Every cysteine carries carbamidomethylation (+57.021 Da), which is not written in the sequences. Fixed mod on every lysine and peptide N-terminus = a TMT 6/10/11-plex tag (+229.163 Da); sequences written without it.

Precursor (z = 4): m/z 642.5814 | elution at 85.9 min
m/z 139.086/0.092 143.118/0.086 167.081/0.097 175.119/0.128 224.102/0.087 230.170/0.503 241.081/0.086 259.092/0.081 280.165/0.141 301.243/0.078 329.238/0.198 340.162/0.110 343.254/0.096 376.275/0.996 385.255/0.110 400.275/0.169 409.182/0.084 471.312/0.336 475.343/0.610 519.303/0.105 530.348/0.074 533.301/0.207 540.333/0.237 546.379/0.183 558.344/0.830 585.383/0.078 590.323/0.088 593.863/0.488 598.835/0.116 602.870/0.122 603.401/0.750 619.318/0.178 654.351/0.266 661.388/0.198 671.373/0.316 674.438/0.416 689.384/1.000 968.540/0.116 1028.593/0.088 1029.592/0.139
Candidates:
1) VAASMPLS(+79.97)PGGQMEEVAGAVK, 0.99
PTMs: phosphorylation on S8 | Elemental formula: C102[13C]8H186N25[15N]2O36PS2 | Monoisotopic mass: 2566.2942 Da | Matched intensity: 72% | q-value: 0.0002 | Protein: Histone-lysine N-methyltransferase 2B (KMT2B, Q9UMN6) | Protein's organism: Homo sapiens | Residues the ladder does not order: P6-V16
Peak assignments:
  689.384 b5
  376.275 y1
  558.344 b4
  603.401 y4
  475.343 y2
  230.170 tag ion
  674.438 y5
  471.312 b3
  671.373 b5-H2O
  540.333 b4-H2O
  661.388 a5
  329.238 b1
  546.379 y3
  400.275 b2
  968.540 b8-H3PO4
  340.162 int PGGQ
  241.081 int EE-H2O
  259.092 int EE
  301.243 a1
  530.348 a4

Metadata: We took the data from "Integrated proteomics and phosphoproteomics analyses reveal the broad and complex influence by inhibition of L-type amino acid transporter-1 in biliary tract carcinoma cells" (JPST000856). The sample derives from Homo sapiens. The sample was digested using trypsin. The instrument used was Q Exactive.